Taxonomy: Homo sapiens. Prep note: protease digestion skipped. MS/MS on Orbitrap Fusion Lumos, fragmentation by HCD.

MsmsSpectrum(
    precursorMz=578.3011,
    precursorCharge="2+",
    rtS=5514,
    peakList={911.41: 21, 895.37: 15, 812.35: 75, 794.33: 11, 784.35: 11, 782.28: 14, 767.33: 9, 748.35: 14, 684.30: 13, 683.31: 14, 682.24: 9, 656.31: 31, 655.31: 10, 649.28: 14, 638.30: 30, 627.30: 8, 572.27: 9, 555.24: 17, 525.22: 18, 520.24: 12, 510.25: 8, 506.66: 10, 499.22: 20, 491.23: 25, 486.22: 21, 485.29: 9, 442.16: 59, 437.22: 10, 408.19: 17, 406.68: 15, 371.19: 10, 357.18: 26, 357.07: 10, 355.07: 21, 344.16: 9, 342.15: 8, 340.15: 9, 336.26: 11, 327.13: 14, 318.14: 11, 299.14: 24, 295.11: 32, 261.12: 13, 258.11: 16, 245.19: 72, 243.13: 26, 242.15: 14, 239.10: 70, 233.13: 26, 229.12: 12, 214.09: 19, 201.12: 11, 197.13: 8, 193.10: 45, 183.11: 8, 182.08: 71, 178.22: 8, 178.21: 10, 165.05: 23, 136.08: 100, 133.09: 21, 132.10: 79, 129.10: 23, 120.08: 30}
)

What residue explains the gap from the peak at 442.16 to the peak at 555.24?
Gap: 113.08 | Match: leucine or isoleucine (L/I) | Residue mass: 113.08

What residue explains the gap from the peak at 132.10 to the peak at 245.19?
Subtraction gives 113.09, which matches the residue mass of leucine or isoleucine (L/I) (113.08).

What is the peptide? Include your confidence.
YYDLQEVLL (0.99)

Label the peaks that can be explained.
y1: 132.10
imm. Y: 136.08
y2: 245.19
a2: 299.14
b2: 327.13
internal DLQ: 357.18
internal LQE: 371.19
b3: 442.16
internal DLQE: 486.22
internal YDLQ: 520.24
b4: 555.24
a5: 655.31
b5: 683.31
a6: 784.35
b6-H2O: 794.33
b6: 812.35
b7: 911.41

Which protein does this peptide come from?
Probable helicase senataxin (SETX, Q7Z333), residues 186 to 194.

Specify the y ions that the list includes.
y1 and y2.